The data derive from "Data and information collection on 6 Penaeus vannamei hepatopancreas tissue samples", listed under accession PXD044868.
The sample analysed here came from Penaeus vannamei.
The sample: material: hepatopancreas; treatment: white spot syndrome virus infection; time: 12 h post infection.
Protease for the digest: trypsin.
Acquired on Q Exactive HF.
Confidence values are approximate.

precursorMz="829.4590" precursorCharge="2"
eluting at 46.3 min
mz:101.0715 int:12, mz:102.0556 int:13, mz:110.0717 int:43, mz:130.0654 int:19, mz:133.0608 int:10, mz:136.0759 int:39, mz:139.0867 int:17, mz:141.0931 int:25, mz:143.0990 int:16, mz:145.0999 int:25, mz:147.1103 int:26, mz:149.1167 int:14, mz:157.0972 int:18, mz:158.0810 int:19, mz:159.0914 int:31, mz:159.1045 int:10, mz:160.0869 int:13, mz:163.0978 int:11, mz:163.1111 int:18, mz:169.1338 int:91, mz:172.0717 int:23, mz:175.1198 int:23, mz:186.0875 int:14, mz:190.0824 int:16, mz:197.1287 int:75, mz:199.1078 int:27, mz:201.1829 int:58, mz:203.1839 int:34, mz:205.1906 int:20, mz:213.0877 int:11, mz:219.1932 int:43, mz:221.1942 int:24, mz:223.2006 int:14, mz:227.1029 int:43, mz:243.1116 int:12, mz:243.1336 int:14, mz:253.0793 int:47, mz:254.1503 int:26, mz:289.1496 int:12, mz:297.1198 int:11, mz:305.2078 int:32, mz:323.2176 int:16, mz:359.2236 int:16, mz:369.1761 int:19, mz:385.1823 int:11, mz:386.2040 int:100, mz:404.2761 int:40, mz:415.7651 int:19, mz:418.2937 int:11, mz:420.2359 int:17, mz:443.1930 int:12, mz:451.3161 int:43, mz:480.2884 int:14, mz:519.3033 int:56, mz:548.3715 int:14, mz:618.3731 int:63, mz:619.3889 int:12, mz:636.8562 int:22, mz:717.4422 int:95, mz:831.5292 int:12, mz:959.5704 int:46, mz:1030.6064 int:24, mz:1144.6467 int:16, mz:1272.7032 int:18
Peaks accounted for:
101.0715  immonium Q
102.0556  immonium E
133.0608  y1
172.0717  y2-H2O
190.0824  y2
254.1503  int PVG
289.1496  y3
369.1761  y4-NH3
386.2040  y4
404.2761  b1
519.3033  b2
618.3731  b3
717.4422  b4
959.5704  b6
1030.6064  b7
1144.6467  b8
1272.7032  b9
Putative peptide: [+304.2054]-VDVVLEANQPVGN
Chance of being right: 99%
Close rivals: -
PTMs: an iTRAQ 8-plex tag on the N-terminus; Bonds covered: 11 of 12; Precursor neutral mass: 1656.903 Da; Order taken from the database: L5-E6